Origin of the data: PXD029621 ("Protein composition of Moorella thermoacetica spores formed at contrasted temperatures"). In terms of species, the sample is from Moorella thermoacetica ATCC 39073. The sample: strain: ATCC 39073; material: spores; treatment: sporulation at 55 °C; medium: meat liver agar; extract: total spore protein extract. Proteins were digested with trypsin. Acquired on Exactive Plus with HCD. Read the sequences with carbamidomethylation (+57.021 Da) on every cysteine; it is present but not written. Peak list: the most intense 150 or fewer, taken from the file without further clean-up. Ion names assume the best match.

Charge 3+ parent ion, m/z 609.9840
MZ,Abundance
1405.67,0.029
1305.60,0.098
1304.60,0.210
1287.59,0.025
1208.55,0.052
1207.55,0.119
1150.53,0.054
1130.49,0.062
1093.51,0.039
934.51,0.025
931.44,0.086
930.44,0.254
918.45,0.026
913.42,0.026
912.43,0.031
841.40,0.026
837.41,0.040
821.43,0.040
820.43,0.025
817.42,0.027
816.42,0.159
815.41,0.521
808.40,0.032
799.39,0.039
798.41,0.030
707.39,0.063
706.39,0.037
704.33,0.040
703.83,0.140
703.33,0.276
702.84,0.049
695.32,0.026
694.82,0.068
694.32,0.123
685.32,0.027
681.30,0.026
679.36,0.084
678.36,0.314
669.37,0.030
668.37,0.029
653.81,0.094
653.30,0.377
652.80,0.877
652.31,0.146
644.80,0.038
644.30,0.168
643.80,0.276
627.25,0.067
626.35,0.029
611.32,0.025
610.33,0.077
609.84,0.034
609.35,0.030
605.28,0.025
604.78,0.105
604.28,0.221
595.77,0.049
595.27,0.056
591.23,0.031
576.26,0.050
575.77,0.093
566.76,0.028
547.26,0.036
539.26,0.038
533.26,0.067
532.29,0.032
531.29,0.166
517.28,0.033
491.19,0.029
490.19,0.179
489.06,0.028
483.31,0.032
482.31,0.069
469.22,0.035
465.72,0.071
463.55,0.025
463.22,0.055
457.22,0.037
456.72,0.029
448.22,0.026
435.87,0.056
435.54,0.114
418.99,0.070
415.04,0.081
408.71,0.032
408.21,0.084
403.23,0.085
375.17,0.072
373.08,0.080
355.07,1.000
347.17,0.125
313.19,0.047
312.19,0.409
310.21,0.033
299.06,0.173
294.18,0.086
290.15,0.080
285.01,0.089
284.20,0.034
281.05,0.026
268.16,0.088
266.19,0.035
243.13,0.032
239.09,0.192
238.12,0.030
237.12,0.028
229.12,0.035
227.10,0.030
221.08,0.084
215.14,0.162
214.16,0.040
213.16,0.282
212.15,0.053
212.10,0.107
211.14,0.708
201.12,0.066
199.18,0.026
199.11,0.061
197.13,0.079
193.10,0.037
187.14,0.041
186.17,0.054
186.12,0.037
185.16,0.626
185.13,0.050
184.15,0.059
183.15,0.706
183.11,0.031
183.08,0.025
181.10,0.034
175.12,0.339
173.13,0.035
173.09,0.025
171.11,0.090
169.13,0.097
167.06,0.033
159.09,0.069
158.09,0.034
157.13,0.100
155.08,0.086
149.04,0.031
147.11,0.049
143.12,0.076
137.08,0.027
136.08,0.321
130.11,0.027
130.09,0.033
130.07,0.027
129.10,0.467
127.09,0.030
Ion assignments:
- y1, 175.12
- y2, 290.15
- y3, 403.23
- y4, 531.29
- y5, 678.36
- y6, 815.41
- y6(2+), 408.21
- y7, 930.44
- y7(2+), 465.72
- y8, 1093.51
- y8(2+), 547.26
- y9, 1150.53
- y9(2+), 575.77
- y10, 1207.55
- y10(2+), 604.28
- y11, 1304.60
- y11(2+), 652.80
- y12(2+), 703.33
- y14(2+), 808.40
- y14(3+), 539.26
- b2, 213.16
- b3, 310.21
- y1-NH3, 158.09
- y7-H2O, 912.43
- y7-NH3, 913.42
- y7-H2O(2+), 456.72
- y9-H2O(2+), 566.76
- y10-H2O(2+), 595.27
- y11-NH3, 1287.59
- y11-H2O(2+), 643.80
- y12-H2O(2+), 694.32
- y14-H2O(2+), 799.39
- a2, 185.16
- int PG-CO, 127.09
- int PG, 155.08
- int TP-CO, 171.11
- int TP-H2O, 181.10
- int LP-CO, 183.15
- int LT-CO, 187.14
- int LT-H2O, 197.13
- int TP, 199.11
- int LD-CO, 201.12
- int LP, 211.14
- int PGG, 212.10
- int LT, 215.14
- int LD, 229.12
- int PLT-H2O, 294.18
- int PLT, 312.19
- int PGGY, 375.17
- int PGGYN[Deamidated], 490.19
- int PGGYN[Deamidated]H, 627.25
- imm. Y, 136.08
- imm. Y 13C, 137.08
- int LP-CO 13C, 184.15
- a2 13C, 186.17
- int LP 13C, 212.15
- b2 13C, 214.16
- int PLT 13C, 313.19
- y6(2+) 13C, 408.71
- int PGGYN[Deamidated] 13C, 491.19
- y4 13C, 532.29
- y9(2+) 13C, 576.26
- y10-H2O(2+) 13C, 595.77
- y10(2+) 13C, 604.78
- y10(2+) 13C2, 605.28
- y11-H2O(2+) 13C, 644.30
- y11-H2O(2+) 13C2, 644.80
- y11(2+) 13C, 653.30
- y11(2+) 13C2, 653.81
- y5 13C, 679.36
- y12-H2O(2+) 13C, 694.82
- y12-H2O(2+) 13C2, 695.32
- y12(2+) 13C, 703.83
- y12(2+) 13C2, 704.33
- y6 13C, 816.42
- y6 13C2, 817.42
- y7 13C, 931.44
- y10 13C, 1208.55
- y11 13C, 1305.60
Peptide: VLPLTPGGYN[Deamidated]HFQLDR, 99%
Modified residues: deamidation on N10; Theoretical neutral mass: 1826.9315 Da; Precursor error: -0.7 ppm; Backbone bonds with an ion: 14 of 15; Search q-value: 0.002; Stretches of unproven order: V1-L2